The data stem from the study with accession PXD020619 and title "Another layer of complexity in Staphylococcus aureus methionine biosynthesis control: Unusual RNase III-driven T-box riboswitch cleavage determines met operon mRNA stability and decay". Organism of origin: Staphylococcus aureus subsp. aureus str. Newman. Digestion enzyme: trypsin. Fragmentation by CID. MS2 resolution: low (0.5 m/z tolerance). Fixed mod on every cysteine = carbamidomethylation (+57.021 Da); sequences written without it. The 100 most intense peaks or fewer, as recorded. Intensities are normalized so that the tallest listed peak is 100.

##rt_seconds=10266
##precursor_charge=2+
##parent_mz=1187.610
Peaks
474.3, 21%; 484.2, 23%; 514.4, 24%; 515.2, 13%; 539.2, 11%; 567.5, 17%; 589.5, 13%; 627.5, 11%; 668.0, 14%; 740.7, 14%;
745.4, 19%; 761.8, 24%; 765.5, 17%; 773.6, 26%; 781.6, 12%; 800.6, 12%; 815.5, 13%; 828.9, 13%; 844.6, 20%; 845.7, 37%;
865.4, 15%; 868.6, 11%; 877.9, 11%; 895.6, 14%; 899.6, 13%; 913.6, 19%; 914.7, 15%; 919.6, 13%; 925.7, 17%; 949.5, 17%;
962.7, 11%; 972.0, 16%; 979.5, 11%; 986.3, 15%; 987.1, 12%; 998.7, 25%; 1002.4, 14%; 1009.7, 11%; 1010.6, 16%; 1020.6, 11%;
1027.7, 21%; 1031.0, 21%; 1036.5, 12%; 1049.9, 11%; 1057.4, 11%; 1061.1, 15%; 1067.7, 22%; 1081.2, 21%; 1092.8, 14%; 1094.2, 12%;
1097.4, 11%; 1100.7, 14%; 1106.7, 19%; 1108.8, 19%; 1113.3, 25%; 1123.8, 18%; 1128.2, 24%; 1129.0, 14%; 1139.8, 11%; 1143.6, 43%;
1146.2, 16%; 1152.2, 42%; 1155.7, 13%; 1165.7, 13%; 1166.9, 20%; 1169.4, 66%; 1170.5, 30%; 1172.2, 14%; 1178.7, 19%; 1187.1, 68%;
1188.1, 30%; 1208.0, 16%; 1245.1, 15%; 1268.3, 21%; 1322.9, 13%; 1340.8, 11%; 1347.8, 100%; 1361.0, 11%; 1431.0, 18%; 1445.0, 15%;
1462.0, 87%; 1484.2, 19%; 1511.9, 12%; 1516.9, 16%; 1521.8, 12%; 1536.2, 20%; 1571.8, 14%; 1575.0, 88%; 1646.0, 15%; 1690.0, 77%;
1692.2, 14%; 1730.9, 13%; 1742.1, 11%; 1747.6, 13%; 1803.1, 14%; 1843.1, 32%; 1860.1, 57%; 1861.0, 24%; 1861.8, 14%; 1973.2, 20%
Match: SANEIGLDLNYSVEELIELSR(+10), 90%
PTMs: a heavy SILAC label on R21 | Elemental formula: C96[13C]6H166N22[15N]4O38 | Calculated monoisotopic mass: 2373.1939 Da | Share of listed intensity explained: 34% | Bonds covered: 12 of 20 | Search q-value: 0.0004 | Organism: Staphylococcus aureus | Observed mass: 2373.205 Da | Order not shown by the fragments: S1-A2, N3-E4, Y11-V13, E18-R21
Peak labels: 1347.8 y11, 1575.0 y13, 1462.0 y12, 1690.0 y14, 1860.1 y16, 845.7 y14++, 1843.1 b17-H2O or y16-NH3, 998.7 y8, 514.4 y4, 1027.7 b10, 1973.2 y17, 1108.8 y19++, 1178.7 p-H2O++, 913.6 b9, 1010.6 b10-NH3, 1803.1 y15, 740.7 y6, 895.6 b9-H2O, 1730.9 b16-NH3, 800.6 b8, 627.5 y5, 1009.7 b10-H2O